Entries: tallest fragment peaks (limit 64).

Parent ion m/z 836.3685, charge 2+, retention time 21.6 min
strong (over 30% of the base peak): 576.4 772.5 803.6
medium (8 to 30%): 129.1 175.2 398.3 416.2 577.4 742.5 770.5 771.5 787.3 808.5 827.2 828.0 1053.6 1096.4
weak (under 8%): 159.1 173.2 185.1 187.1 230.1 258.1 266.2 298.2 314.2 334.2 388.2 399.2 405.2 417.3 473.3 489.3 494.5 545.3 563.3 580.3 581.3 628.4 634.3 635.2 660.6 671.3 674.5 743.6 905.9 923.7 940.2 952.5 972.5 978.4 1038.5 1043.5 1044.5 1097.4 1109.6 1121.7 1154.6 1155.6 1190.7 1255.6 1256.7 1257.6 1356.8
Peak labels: 159.1: b2, 175.2: y1, 230.1: b3, 388.2: a5, 398.3: b5-H2O, 416.2: b5, 489.3: y4, 545.3: b6-H2O, 563.3: b6, 576.4: y5, 577.4: y5 M+1, 634.3: b7, 808.5: y7, 827.2: p-H2O^2+, 1038.5: y9, 1096.4: b11, 1097.4: b11 M+1, 1109.6: y10, 1256.7: y11, 1257.6: y11 M+1
Interpretation: SAAGEFADDPC(+31.99)SSVKR (0.85) / none of these (0.15)
PTMs: dioxidation on C11; Calculated monoisotopic mass: 1670.7206 Da; Precursor error: +1.1 ppm; Bond coverage: 9 of 15; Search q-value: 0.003; Source protein: Catenin alpha-1 (Ctnna1, P26231); Residues: 106-121; Precursor neutral mass: 1670.722 Da

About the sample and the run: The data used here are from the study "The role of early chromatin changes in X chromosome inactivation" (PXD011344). The sample was taken from Mus musculus. The study examines the order of chromatin and transcription changes during X chromosome loss of activity, induced by doxycycline-driven Xist expression in female mouse embryonic stem cells. To find HDAC3 interaction partners, anti-FLAG immunoprecipitations from endogenously 3xFLAG-tagged HDAC3 cells were compared with untagged parental cells by label-free mass spectrometry, in five replicates each. The sample: strain: TX1072 female embryonic stem cell line or derived clone; material: embryonic stem cell nuclear extract; extract: anti-FLAG immunoprecipitation, on-bead digest. Peptides were produced with trypsin as the protease. Measured on Orbitrap Fusion (HCD). Expect fragment mass errors of up to 0.5 m/z.